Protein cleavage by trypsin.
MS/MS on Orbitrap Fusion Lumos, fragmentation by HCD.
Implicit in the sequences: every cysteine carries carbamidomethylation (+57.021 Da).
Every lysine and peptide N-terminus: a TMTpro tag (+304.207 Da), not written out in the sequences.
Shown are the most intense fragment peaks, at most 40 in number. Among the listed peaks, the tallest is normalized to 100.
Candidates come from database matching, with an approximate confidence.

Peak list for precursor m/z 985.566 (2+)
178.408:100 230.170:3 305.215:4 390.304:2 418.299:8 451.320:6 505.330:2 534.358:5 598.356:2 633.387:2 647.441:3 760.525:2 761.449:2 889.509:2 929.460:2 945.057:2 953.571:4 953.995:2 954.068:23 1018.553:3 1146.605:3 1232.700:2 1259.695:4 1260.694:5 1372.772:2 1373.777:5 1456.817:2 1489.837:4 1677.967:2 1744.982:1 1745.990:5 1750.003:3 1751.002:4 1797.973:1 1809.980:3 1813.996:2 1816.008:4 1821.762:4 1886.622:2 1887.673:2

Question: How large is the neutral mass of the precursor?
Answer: 1969.117 Da, from (m/z − 1.00728) × 2.

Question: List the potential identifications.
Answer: ISQQQEQLLM[Oxidation]K
Match confidence: 99%

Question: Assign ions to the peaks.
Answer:
| m/z | ion |
|---|---|
| 451.32 | y1 +K |
| 598.36 | y2 +M[Oxidation] |
| 418.30 | b1 +I |
| 505.33 | b2 +S |
| 633.39 | b3 +Q |
| 761.45 | b4 +Q |
| 889.51 | b5 +Q |
| 1018.55 | b6 +E |
| 1146.61 | b7 +Q |
| 1259.70 | b8 +L |
| 1372.77 | b9 +L |
| 534.36 | y2-CH4SO |
| 647.44 | y3-CH4SO |
| 760.53 | y4-CH4SO |
| 390.30 | a1 |
| 953.57 | parent-CH4SO++ |
| 305.22 | intact tag |
| 1260.69 | b8 M+1 |

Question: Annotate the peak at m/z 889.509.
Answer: m/z 889.509, ion b5, the first 5 residues (ISQQQ), charge 1+.

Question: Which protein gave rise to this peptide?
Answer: Calmodulin-regulated spectrin-associated protein 1 (CAMSAP1, Q5T5Y3), residues 1041 to 1051.